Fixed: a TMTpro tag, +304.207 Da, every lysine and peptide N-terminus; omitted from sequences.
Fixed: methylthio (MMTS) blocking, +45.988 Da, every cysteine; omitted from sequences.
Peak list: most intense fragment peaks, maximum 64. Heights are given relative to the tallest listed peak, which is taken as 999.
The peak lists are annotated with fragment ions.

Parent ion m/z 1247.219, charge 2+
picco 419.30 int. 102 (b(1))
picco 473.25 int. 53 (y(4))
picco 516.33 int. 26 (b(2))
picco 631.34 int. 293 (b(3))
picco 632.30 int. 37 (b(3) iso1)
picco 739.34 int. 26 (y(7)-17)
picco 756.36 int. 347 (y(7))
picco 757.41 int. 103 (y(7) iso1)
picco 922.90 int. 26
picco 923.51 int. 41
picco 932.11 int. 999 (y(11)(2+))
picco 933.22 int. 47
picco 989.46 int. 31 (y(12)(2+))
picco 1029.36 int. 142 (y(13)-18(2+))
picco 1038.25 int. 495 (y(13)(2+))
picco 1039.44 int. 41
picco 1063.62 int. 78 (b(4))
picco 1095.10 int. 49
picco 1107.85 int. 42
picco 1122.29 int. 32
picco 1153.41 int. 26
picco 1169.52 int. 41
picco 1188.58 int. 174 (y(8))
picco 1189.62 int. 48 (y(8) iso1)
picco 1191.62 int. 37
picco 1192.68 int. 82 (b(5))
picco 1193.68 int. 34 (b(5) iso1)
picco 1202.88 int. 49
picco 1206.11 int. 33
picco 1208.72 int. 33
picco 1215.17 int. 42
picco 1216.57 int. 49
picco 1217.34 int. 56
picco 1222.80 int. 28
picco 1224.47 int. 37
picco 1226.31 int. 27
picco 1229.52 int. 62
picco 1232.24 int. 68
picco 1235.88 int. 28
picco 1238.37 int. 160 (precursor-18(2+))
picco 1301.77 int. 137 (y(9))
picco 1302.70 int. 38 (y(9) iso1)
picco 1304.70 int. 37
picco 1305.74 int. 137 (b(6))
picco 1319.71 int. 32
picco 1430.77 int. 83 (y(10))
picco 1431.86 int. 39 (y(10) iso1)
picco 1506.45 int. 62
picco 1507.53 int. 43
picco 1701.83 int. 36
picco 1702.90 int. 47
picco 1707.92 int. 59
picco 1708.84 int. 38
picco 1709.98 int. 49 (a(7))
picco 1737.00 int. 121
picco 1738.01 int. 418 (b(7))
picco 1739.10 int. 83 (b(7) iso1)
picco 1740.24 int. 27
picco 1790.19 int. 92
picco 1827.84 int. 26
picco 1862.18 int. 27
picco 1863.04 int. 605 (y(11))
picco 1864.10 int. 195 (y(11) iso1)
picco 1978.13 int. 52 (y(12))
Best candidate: NPN(+0.98)KELKPGENSPR
Match probability: 99%
Competing matches: none
Modified residues: deamidation on N3
Share of listed intensity explained: 77%
Bond coverage: 8 of 13
Protein match: ALK tyrosine kinase receptor (ALK, Q9UM73)
Neutral mass: 2492.423 Da
Residues the ladder does not order: P8-E10, N11-R14

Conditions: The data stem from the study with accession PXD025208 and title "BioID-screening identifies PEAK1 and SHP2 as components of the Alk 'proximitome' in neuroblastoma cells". Organism of origin: Homo sapiens. Peptides were produced with trypsin as the protease. The peptide ions were fragmented by CID; the mass spectrometer was Orbitrap Fusion Lumos. Fragment masses are of low resolution, good to about 0.5 m/z.